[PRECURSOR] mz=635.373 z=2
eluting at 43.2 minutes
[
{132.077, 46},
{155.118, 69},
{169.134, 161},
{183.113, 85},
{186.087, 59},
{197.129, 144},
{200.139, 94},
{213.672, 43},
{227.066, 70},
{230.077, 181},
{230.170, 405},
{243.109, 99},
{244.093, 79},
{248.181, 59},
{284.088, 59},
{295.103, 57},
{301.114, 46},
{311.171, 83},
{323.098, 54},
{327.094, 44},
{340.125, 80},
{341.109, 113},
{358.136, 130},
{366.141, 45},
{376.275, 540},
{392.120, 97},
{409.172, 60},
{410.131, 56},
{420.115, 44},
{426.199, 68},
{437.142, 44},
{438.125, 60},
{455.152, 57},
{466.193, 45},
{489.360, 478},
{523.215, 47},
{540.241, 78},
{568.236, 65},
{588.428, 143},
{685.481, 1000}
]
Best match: GGQDNIPVLK(+229.16)
Confidence in the match: almost certain
Modifications: a TMT 6/10/11-plex tag on K10; Backbone bonds with an ion: 6 of 9; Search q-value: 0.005; From protein: Sodium/potassium-transporting ATPase subunit alpha-3 (Atp1a3, Q6PIC6); Neutral mass: 1268.731 Da
Ions assigned: PV-28 internal at 169.134, GQ internal at 186.087, PV internal at 197.129, DN internal at 230.077, intact tag at 230.170, b3 at 243.109, QD internal at 244.093, GQD internal at 301.114, b4-18 at 340.125, b4-17 at 341.109, b4 at 358.136, y1 at 376.275, b5-17 at 455.152, y2 at 489.360, b6-17 at 568.236, y3 at 588.428, y4 at 685.481

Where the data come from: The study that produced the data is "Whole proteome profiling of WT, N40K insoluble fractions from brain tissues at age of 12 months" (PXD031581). Taxonomy: Mus musculus. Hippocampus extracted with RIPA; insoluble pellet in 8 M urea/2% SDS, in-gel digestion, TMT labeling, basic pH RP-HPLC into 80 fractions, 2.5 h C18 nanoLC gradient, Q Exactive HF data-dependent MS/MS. Sample conditions: run type: fraction series; material: hippocampus; time: 12 months of age; extract: RIPA-insoluble fraction (8 M urea, 2% SDS); tmt mix: wild type and N40K transgenic; fraction: 34. Proteolytic enzyme: trypsin. Fragmentation was carried out by HCD, with Q Exactive HF as the instrument.